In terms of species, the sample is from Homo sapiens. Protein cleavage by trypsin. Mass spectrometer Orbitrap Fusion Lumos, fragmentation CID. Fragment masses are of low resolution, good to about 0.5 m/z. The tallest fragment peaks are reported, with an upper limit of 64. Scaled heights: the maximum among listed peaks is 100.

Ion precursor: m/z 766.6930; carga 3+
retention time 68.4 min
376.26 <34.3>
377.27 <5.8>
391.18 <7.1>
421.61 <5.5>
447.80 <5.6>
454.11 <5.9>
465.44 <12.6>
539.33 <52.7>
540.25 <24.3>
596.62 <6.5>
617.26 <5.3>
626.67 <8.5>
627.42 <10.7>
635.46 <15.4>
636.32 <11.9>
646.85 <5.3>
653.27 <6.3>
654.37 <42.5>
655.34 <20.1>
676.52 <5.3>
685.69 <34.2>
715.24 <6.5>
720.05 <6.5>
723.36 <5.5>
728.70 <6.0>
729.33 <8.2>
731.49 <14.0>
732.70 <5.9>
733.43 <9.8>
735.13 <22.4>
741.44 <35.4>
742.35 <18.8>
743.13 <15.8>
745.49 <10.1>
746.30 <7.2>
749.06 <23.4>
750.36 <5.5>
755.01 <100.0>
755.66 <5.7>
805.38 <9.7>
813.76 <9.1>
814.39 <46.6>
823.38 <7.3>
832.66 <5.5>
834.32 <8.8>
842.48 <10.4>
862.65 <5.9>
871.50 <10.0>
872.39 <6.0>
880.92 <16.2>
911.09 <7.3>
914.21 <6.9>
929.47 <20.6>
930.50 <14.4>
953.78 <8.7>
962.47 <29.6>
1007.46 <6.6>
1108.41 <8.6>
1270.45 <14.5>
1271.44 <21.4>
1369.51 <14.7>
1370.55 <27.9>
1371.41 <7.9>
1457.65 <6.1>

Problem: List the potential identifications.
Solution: EGGIDYQAGDTYVSTSDYK(tmt)
Probability: 0.99

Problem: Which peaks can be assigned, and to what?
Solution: [(376.26, "y1+"), (377.27, "y1+ M+1"), (454.11, "b5-H2O+"), (465.44, "y6++"), (539.33, "y2+"), (540.25, "y2+ M+1"), (617.26, "b6-H2O+"), (626.67, "b12-H2O++"), (646.85, "y9++"), (654.37, "y3+"), (655.34, "y3+ M+1"), (676.52, "b13-H2O++"), (685.69, "b13++"), (723.36, "y4-H2O+"), (741.44, "y4+"), (742.35, "y4+ M+1"), (813.76, "b16-H2O++"), (832.66, "y13++"), (834.32, "b8+"), (842.48, "y5+"), (871.50, "b17-H2O++"), (914.21, "y14++"), (929.47, "y6+"), (930.50, "y6+ M+1"), (1270.45, "b12+"), (1369.51, "b13+")]